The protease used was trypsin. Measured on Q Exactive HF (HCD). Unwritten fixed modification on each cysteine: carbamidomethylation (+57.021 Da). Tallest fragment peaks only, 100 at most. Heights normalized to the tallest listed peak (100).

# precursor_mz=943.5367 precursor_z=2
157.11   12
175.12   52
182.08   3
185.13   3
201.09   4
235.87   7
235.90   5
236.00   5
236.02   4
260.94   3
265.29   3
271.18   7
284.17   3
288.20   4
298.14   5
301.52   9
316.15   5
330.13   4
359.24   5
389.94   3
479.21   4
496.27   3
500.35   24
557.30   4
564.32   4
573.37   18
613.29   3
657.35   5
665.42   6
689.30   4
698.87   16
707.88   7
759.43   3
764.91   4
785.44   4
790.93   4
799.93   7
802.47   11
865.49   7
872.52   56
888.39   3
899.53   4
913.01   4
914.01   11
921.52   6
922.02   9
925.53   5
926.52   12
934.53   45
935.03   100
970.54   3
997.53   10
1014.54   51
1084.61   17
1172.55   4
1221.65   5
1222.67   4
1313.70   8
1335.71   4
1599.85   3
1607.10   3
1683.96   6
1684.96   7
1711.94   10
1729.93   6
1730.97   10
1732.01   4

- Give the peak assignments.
  175.12 (y1 +R); 288.20 (y2 +I); 359.24 (y3 +A); 573.37 (y5 +TI); 759.43 (y7 +GE); 872.52 (y8 +L); 1084.61 (y10 +PD); 1221.65 (y11 +H); 1335.71 (y12 +N); 1729.93 (y16); 865.49 (y16^2); 665.42 (b6); 802.47 (b7 +H); 899.53 (b8 +P); 1014.54 (b9 +D); 564.32 (b10^2 +L); 1313.70 (b12 +GE); 657.35 (b12^2); 707.88 (b13^2 +T); 799.93 (b15^2 +IA); 1711.94 (b16 +I); 157.11 (y1-H2O); 271.18 (y2-NH3); 970.54 (y9-NH3); 785.44 (b7-NH3); 997.53 (b9-NH3); 698.87 (b13-H2O^2); 790.93 (b15-H2O^2); 1683.96 (a16); 934.53 (prec-H2O^2); 935.03 (prec-NH3^2); 185.13 (int. IA); 1684.96 (a16 iso1)

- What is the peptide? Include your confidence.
  RPVVVNHPDLGETIAIR
Confidence: 0.99

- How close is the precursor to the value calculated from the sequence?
  The computed m/z is 943.5340; the error is therefore +2.9 ppm.

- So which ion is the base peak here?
  Peak m/z 935.03 -> prec-NH3^2: the whole peptide after loss of ammonia.

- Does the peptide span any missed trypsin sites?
  No, none.